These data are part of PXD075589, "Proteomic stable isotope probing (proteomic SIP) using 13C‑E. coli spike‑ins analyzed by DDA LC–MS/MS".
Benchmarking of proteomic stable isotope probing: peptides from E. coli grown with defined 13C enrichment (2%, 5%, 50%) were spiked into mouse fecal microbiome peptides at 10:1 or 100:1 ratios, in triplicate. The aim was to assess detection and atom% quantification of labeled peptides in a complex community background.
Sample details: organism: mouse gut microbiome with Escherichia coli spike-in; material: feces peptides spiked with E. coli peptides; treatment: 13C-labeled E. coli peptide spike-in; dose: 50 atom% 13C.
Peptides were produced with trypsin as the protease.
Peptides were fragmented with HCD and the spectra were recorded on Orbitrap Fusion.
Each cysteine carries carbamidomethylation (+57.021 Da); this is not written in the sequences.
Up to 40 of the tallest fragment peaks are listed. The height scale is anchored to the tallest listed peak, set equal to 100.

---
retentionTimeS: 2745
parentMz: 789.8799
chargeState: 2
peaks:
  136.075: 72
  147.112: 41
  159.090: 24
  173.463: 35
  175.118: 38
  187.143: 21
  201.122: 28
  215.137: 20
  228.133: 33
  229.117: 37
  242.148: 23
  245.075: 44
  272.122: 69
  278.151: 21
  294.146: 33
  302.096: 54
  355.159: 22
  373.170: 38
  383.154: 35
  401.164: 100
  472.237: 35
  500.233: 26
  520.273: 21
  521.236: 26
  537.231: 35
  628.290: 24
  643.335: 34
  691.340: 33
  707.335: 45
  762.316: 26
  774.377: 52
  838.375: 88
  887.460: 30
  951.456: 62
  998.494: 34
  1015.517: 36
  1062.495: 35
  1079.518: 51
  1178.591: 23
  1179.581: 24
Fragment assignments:
  147.112 y1
  294.146 y2
  537.231 y5
  707.335 y7
  838.375 y8
  951.456 y9
  1079.518 y10
  1178.591 y11
  272.122 b3
  401.164 b4
  500.233 b5
  628.290 b6
  643.335 y7-CH4SO
  774.377 y8-CH4SO
  887.460 y9-CH4SO
  1015.517 y10-CH4SO
  1062.495 y10-NH3
  383.154 b4-H2O
  373.170 a4
  472.237 a5
  201.122 internal EV-CO
  228.133 internal VQ
  229.117 internal EV
  242.148 internal QI
  245.075 internal DE
  302.096 internal GDE
Leading candidate: VGDEVQIMGLGADM[Oxidation]K (likely, 70%) / VGDEVQIM[Oxidation]GLGADMK (long shot, 25%)